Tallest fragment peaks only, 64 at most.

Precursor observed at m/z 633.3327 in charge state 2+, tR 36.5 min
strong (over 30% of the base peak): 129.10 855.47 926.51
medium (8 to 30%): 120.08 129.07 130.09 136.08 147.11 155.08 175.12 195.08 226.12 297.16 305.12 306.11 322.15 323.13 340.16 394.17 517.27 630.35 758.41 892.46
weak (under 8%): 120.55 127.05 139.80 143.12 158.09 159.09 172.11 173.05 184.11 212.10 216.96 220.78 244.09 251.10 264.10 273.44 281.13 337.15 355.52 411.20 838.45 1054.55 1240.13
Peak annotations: y1 175.12 | y5 517.27 | y6 630.35 | y8 758.41 | y9 855.47 | y10 926.51 | y11 1054.55 | b2 212.10 | b3 340.16 | b4 411.20 | y1-NH3 158.09 | y9-NH3 838.45 | b2-NH3 195.08 | b3-H2O 322.15 | b3-NH3 323.13 | b4-NH3 394.17 | a2 184.11 | GA internal 129.07 | PG internal 155.08 | PQ internal 226.12 | PQA internal 297.16
Ranked matches:
#1 NPQAPGALGGVER: 0.99
Mods: none; Formula: C53H88N18O18; Precursor error: -1.2 ppm; Explained intensity: 61%; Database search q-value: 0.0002; Order not fixed by the main ion series: N1-P2, G6-A7, G9-E12

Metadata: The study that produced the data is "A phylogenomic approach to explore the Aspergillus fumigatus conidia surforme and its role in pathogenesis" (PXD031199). Sample conditions: material: conidial surface peptides (trypsin shaving); medium: potato dextrose agar. The proteins were cleaved with trypsin. Note that the instrument was Q Exactive HF.